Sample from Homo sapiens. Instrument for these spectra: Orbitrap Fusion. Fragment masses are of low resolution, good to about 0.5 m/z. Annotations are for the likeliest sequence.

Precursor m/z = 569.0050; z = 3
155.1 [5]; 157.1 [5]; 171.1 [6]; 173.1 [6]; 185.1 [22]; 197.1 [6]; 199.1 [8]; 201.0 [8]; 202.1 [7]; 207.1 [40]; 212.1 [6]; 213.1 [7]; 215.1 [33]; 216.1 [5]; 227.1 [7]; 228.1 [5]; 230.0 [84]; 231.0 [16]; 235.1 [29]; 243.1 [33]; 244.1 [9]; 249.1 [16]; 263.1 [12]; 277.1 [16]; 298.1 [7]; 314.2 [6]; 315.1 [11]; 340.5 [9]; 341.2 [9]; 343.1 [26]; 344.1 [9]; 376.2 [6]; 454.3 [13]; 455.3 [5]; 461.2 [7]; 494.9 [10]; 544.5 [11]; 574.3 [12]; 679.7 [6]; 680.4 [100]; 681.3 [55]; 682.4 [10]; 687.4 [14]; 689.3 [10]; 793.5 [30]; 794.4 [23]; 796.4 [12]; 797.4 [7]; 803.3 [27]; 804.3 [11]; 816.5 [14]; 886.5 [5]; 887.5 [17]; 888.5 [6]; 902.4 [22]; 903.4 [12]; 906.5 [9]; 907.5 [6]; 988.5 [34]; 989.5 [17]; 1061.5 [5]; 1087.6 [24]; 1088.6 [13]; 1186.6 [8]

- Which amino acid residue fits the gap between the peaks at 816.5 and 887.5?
  The residue mass of alanine (A) is 71.0, which matches the gap of 71.0.

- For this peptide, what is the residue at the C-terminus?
  That is lysine (K).

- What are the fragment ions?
  y1 +K[Label:13C(6)15N(2)] (155.1), y6 (687.4), y7 +E (816.5), y8 +A (887.5), y9 +T (988.5), y9²⁺ (494.9), y10 +V (1087.6), y10²⁺ (544.5), y11 +V (1186.6), y14²⁺ +EIY (796.4), b2 +LE (243.1), a2 (215.1), y8 13C (888.5), y9 13C (989.5), y10 13C (1088.6)

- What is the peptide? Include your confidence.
  1) LEIYVVTAEGLR[Label:13C(6)15N(4)]PVK[Label:13C(6)15N(2)] - 99%

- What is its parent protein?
  DNA damage-binding protein 1 (DDB1, Q16531), residues 39 to 53.

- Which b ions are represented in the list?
  b2.

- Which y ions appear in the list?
  y1, y6, y7, y8, y9, y10, y11 and y14.

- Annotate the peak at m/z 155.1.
  mz=155.1; ion=y1; description=the last residue (K), charge 1+